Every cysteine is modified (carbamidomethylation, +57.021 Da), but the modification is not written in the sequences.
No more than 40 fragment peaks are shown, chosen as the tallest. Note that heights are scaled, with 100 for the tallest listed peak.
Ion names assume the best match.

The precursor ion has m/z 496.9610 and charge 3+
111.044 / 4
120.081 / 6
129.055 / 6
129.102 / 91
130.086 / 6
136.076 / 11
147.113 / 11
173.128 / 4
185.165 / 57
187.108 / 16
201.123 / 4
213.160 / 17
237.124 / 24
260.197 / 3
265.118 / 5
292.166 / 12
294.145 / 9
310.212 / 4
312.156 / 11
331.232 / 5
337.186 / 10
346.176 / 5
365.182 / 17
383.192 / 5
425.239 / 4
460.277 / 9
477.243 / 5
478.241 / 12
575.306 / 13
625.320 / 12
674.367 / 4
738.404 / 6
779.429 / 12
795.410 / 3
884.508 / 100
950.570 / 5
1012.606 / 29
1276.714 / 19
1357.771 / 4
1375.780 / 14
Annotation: y8+ at 884.508 | y1-H2O+ at 129.102 | a2+ at 185.165 | y9+ at 1012.606 | int(TY-CO) at 237.124 | y11+ at 1276.714 | b2+ at 213.160 | y12+ at 1375.780 | y5+ at 575.306 | int(PLVDEA) at 625.320 | int(YK) at 292.166 | imm(Y) at 136.076 | y1+ at 147.113 | y4+ at 460.277 | y1-NH3+ at 130.086 | int(TY) at 265.118 | y3+ at 331.232 | y12-H2O+ at 1357.771 | int(VT) at 201.123 | y6+ at 674.367 | int(PLVD) at 425.239 | int(VT-CO) at 173.128 | int(PLV) at 310.212 | y2+ at 260.197
Candidate: IVTYKPLVDEAIK
Probability: 99%
Also possible: none found
Elemental formula: C70H117N15O20 | Theoretical neutral mass: 1487.8599 Da | Error: +0.8 ppm | Intensity explained: 78% | Bonds covered: 10 of 12 | Protein match: Acyl-CoA synthetase short-chain family member 3, mitochondrial (NEMVEDRAFT_v1g158601, A7RH51) | Protein positions: 226-238

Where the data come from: The sample was sourced from Nematostella vectensis. The protease used was trypsin. For these measurements the instrument was Q Exactive. Note that fragments of known charge are reported as if singly charged.